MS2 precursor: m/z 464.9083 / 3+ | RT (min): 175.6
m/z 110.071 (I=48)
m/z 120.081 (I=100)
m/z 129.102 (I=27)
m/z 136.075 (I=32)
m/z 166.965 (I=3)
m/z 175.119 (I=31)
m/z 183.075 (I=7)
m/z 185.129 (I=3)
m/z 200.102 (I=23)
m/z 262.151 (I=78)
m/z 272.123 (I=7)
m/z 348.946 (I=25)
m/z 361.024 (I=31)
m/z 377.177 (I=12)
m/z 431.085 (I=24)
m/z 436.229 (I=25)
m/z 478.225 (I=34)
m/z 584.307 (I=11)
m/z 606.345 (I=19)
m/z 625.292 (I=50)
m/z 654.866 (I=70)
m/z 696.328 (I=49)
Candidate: AQVGDLLAFTDSR
Assignment confidence: secure, 99%
Elemental formula: C60H97N17O21
Monoisotopic mass: 1391.7045 Da
Mass error: -1.0 ppm
Backbone bonds with an ion: 8 of 12
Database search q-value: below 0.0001
Protein's organism: Pseudomonas putida
Measured neutral mass: 1391.703 Da
Labelled peaks:
m/z 110.071 (I=48) [unknown]
m/z 120.081 (I=100) [imm(F)]
m/z 129.102 (I=27) [unknown]
m/z 136.075 (I=32) [unknown]
m/z 166.965 (I=3) [unknown]
m/z 175.119 (I=31) [y1+]
m/z 183.075 (I=7) [b2-NH3+]
m/z 185.129 (I=3) [internal-LA]
m/z 200.102 (I=23) [b2+]
m/z 262.151 (I=78) [y2+]
m/z 272.123 (I=7) [internal-VGD]
m/z 348.946 (I=25) [unknown]
m/z 361.024 (I=31) [unknown]
m/z 377.177 (I=12) [y3+]
m/z 431.085 (I=24) [unknown]
m/z 436.229 (I=25) [unknown]
m/z 478.225 (I=34) [y4+]
m/z 584.307 (I=11) [b6+]
m/z 606.345 (I=19) [unknown]
m/z 625.292 (I=50) [y5+]
m/z 654.866 (I=70) [unknown]
m/z 696.328 (I=49) [y6+]

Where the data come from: The sample was prepared from Pseudomonas putida KT2440. Sample details: strain: PaW85 (KT2440 isogenic); material: whole cells; genotype: wild type; medium: M9 glucose + casamino acids; time: mid-log phase. The protease used was trypsin. The peptides were measured on LTQ Orbitrap XL.